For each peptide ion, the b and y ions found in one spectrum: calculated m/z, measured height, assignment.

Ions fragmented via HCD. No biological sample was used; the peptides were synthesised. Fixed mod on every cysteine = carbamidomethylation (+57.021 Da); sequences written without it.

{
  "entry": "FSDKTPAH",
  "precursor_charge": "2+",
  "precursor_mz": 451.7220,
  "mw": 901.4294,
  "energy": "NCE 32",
  "peakList": [[156.08, 999, "y1"], [227.11, 120, "y2"], [235.11, 100, "b2"], [277.16, 70, "y5^2"], [324.17, 659, "y3"], [334.67, 90, "y6^2"], [350.13, 30, "b3"], [378.19, 340, "y7^2"], [425.21, 270, "y4"], [478.23, 50, "b4"], [553.31, 120, "y5"], [579.28, 130, "b5"], [668.34, 210, "y6"], [676.33, 10, "b6"], [747.37, 80, "b7"], [755.37, 240, "y7"]]
}

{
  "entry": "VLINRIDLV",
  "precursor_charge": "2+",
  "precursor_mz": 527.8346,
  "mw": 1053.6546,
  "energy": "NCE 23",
  "peakList": [[118.09, 280, "y1"], [213.16, 470, "b2"], [231.17, 300, "y2"], [412.75, 160, "b7^2"], [421.76, 60, "y7^2"], [469.30, 100, "b8^2"], [709.47, 90, "b6"], [729.43, 280, "y6"], [824.50, 310, "b7"], [842.51, 999, "y7"], [937.58, 190, "b8"], [955.59, 130, "y8"]]
}

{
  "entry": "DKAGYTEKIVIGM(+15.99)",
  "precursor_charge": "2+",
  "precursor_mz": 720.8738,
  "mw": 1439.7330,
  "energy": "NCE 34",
  "peakList": [[166.05, 519, "y1"], [223.07, 999, "y2"], [244.13, 340, "b2"], [315.17, 250, "b3"], [336.16, 310, "y3"], [372.19, 80, "b4"], [435.23, 80, "y4"], [503.76, 100, "b9^2"], [535.25, 110, "b5"], [548.31, 30, "y5"], [553.30, 120, "b10^2"], [609.84, 30, "b11^2"], [636.30, 50, "b6"], [663.36, 40, "y12^2"], [676.41, 60, "y6"], [765.34, 90, "b7"], [805.45, 60, "y7"], [893.44, 160, "b8"], [906.50, 90, "y8"], [1006.52, 180, "b9"], [1069.56, 40, "y9"], [1105.59, 250, "b10"], [1126.58, 70, "y10"], [1197.62, 70, "y11"], [1218.67, 110, "b11"], [1275.69, 20, "b12"]]
}

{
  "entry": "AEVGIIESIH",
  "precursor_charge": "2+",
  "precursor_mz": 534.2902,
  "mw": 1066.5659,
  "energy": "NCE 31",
  "peakList": [[156.08, 460, "y1"], [201.09, 999, "b2"], [269.16, 120, "y2"], [300.16, 120, "b3"], [356.19, 180, "y3"], [357.18, 180, "b4"], [434.25, 50, "y8^2"], [485.24, 290, "y4"], [598.32, 639, "y5"], [711.40, 140, "y6"], [768.43, 729, "y7"], [867.49, 260, "y8"]]
}

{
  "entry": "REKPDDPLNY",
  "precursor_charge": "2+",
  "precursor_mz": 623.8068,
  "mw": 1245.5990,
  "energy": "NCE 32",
  "peakList": [[182.08, 90, "y1"], [286.15, 70, "b2"], [296.12, 300, "y2"], [313.67, 40, "b5^2"], [371.18, 150, "b6^2"], [409.21, 20, "y3"], [414.25, 140, "b3"], [419.71, 190, "b7^2"], [476.25, 549, "b8^2"], [506.26, 150, "y4"], [533.27, 350, "b9^2"], [626.33, 210, "b5"], [741.35, 999, "b6"], [833.37, 30, "y7"], [951.49, 420, "b8"], [1065.53, 40, "b9"]]
}

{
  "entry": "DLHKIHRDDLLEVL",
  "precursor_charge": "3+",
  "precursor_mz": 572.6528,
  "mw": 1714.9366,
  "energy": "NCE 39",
  "peakList": [[132.10, 859, "y1"], [229.12, 120, "b2"], [231.17, 230, "y2"], [366.18, 609, "b3"], [450.76, 30, "b7^2"], [494.27, 260, "b4"], [508.28, 310, "b8^2"], [565.79, 999, "b9^2"], [607.36, 160, "b5"], [622.33, 659, "b10^2"], [678.87, 320, "b11^2"], [743.39, 270, "b12^2"], [744.42, 70, "b6"], [1015.54, 40, "b8"], [1130.57, 40, "b9"]]
}

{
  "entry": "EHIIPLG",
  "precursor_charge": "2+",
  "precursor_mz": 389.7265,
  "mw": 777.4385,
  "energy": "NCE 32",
  "peakList": [[189.12, 50, "y2"], [267.11, 430, "b2"], [286.18, 50, "y3"], [380.19, 999, "b3"], [493.28, 639, "b4"], [590.33, 80, "b5"]]
}

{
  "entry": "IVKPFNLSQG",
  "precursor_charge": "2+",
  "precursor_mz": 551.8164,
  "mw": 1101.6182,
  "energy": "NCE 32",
  "peakList": [[204.10, 781, "y2"], [213.16, 689, "b2"], [291.13, 356, "y3"], [341.25, 57, "b3"], [350.21, 126, "b6^2"], [404.21, 46, "y4"], [406.76, 80, "b7^2"], [450.27, 69, "b8^2"], [518.26, 34, "y5"], [699.42, 735, "b6"], [762.38, 368, "y7"], [812.50, 333, "b7"], [890.47, 999, "y8"], [899.53, 218, "b8"], [989.54, 172, "y9"]]
}

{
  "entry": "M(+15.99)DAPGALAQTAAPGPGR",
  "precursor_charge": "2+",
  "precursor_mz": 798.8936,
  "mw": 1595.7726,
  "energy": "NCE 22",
  "peakList": [[175.12, 10, "y1"], [263.07, 300, "b2"], [329.19, 30, "y3"], [334.11, 559, "b3"], [386.21, 40, "y4"], [431.16, 10, "b4"], [483.27, 999, "y5"], [488.18, 20, "b5"], [554.30, 270, "y6"], [555.31, 40, "y12^2"], [559.22, 100, "b6"], [625.34, 100, "y7"], [632.34, 929, "y14^2"], [667.86, 200, "y15^2"], [672.30, 140, "b7"], [726.39, 130, "y8"], [743.34, 80, "b8"], [854.45, 120, "y9"], [871.40, 60, "b9"], [925.48, 200, "y10"], [972.45, 40, "b10"], [1038.57, 130, "y11"], [1043.48, 80, "b11"], [1109.61, 20, "y12"], [1114.52, 290, "b12"], [1166.63, 30, "y13"], [1263.68, 440, "y14"], [1334.72, 10, "y15"]]
}